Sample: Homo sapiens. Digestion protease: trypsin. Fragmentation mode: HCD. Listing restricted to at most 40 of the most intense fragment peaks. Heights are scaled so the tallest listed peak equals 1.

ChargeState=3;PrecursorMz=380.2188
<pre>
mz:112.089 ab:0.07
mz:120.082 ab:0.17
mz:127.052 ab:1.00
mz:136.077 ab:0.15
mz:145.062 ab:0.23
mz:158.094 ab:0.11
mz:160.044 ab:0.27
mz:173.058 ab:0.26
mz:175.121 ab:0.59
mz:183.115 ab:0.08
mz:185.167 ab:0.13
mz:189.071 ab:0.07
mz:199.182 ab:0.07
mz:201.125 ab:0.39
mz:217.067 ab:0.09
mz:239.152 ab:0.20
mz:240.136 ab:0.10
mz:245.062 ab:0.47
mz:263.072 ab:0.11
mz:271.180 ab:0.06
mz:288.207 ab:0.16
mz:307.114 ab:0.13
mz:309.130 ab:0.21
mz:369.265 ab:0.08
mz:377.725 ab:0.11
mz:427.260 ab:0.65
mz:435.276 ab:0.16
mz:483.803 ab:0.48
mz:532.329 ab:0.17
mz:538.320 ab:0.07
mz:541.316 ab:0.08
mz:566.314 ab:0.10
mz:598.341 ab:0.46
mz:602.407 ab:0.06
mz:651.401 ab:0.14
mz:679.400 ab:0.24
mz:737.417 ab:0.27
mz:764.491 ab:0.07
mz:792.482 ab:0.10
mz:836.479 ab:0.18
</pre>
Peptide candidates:
- [Carbamyl]-EIVRYFIR (confidence 99%)
Formula: C53H83N15O13 | Monoisotopic mass: 1137.6295 Da | Matched intensity: 53% | Cleavages seen: 7 of 7 | Protein: Tyrosine-protein kinase BAZ1B (BAZ1B, Q9UIG0) | Location: 251-258
Identified fragments:
- y1 +R, 175.121
- y2 +I, 288.207
- y3 +F, 435.276
- y4 +Y, 598.341
- y5(2+) +R, 377.725
- y6(2+) +V, 427.260
- y7(2+) +I, 483.803
- b1 +[Carbamyl]-E, 173.058
- b4 +IVR, 541.316
- y1-NH3, 158.094
- y2-NH3, 271.180
- y5-NH3, 737.417
- y6-NH3, 836.479
- a1, 145.062
- int IVR, 369.265
- int IVRY, 532.329
- int VRYF, 566.314
- immonium R-NH3, 112.089
- immonium F, 120.082
- immonium Y, 136.077